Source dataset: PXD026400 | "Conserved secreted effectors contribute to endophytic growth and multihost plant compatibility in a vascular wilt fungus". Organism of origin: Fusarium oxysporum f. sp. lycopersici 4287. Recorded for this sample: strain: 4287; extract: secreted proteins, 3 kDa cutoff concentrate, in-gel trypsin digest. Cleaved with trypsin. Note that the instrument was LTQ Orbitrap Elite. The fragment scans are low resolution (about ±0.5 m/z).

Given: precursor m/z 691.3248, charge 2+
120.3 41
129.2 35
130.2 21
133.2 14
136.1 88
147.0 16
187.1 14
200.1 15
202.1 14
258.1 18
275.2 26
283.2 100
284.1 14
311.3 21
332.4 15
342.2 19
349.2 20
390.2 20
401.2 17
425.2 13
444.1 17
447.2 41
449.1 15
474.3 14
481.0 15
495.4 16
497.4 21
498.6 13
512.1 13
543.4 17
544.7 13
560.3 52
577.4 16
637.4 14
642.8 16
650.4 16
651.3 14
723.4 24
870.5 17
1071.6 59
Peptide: FYSNFYLGDQK
Match probability: 99%
Mods: none
Chemical formula: C66H88N14O19
Theoretical neutral mass: 1380.6350 Da
Precursor mass error: +0.0 ppm
Intensity explained: 57%
Backbone bonds with an ion: 8 of 10
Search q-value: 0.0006
Source protein: glucan endo-1,3-beta-D-glucosidase (FOXG_03014, A0A0J9UHW4)
Observed mass: 1380.635 Da
Fragment ions: y1-H2O 129.2; immonium Y 136.1; y1 147.0; y2-NH3 258.1; y2 275.2; a2 283.2; b2 311.3; y3 390.2; y4 447.2; b4 512.1; y5-NH3 543.4; y5 560.3; y6 723.4; y7 870.5; y9 1071.6